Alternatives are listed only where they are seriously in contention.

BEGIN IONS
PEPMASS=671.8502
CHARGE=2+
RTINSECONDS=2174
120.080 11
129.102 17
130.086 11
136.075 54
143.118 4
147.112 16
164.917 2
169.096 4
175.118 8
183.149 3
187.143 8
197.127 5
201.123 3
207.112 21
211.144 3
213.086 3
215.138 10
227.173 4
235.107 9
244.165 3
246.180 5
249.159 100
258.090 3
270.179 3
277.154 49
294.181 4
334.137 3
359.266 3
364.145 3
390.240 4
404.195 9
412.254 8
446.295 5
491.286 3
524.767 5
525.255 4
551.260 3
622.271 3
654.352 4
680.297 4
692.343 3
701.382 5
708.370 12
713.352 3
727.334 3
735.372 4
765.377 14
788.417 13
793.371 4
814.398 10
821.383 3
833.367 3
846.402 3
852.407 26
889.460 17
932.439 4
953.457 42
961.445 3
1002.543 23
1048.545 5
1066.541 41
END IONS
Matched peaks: 129.102 -> y1-H2O, 130.086 -> y1-NH3, 136.075 -> imm Y, 147.112 -> y1, 187.143 -> internal LT-CO, 197.127 -> internal LT-H2O, 201.123 -> internal SI, 215.138 -> internal LT, 227.173 -> internal IL, 246.180 -> y2, 249.159 -> a2, 277.154 -> b2, 359.266 -> y3, 390.240 -> b3, 446.295 -> y4, 491.286 -> b4, 524.767 -> y10-H2O++, 525.255 -> y10-NH3++, 701.382 -> y7-CH4SO, 765.377 -> y7, 788.417 -> y8-CH4SO, 852.407 -> y8, 889.460 -> y9-CH4SO, 953.457 -> y9, 1002.543 -> y10-CH4SO, 1066.541 -> y10
Candidate: YILTSGM(ox)DSIVK [very strong]
Chemical formula: C59H99N13O20S; Matched intensity: 73%; Bonds covered: 8 of 11; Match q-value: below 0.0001; From protein: Cleavage stimulation factor 50 kDa subunit (cpf-1, Q19864); Location: 317-328; Taxon: Caenorhabditis elegans

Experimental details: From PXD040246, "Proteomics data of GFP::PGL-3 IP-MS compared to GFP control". The sample was prepared from Caenorhabditis elegans. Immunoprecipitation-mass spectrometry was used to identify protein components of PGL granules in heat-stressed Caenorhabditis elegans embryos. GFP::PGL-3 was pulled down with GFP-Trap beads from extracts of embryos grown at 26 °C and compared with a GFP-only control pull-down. Conditions of this sample: material: embryos; treatment: heat stress (26 °C); extract: GFP-Trap immunoprecipitation. The proteins underwent trypsin digestion. Precursors were fragmented using HCD; instrument: Orbitrap Exploris 480.